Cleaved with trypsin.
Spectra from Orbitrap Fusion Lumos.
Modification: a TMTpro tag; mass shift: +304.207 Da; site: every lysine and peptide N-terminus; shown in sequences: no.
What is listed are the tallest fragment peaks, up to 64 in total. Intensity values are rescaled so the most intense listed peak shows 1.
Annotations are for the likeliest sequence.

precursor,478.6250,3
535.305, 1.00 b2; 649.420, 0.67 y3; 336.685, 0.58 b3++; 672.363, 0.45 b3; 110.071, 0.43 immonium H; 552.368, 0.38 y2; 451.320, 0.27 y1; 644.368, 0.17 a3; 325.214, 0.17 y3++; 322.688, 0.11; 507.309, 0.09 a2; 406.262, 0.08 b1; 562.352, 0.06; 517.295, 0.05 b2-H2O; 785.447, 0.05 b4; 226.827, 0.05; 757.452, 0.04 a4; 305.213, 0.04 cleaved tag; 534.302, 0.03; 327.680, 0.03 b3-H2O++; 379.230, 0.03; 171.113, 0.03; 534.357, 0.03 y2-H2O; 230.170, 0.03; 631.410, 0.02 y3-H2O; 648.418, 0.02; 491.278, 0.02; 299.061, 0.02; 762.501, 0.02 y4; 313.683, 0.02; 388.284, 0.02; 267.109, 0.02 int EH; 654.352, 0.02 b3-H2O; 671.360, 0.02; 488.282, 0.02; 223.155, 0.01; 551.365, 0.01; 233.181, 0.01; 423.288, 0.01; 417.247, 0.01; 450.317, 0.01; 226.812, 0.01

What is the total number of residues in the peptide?
Length: 7 residues.

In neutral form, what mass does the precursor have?
Multiplying (m/z − 1.00728) by 3 gives a neutral mass of 1432.853 Da.

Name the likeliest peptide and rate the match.
TEHLPTK
Posterior probability: 99%

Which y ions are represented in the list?
y1, y2, y3 and y4.

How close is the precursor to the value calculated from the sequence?
Compared with the calculated m/z (478.6251), the error amounts to -0.2 ppm.

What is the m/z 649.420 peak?
m/z 649.420 is due to y3, that is, the last 3 residues (PTK), charge 1+.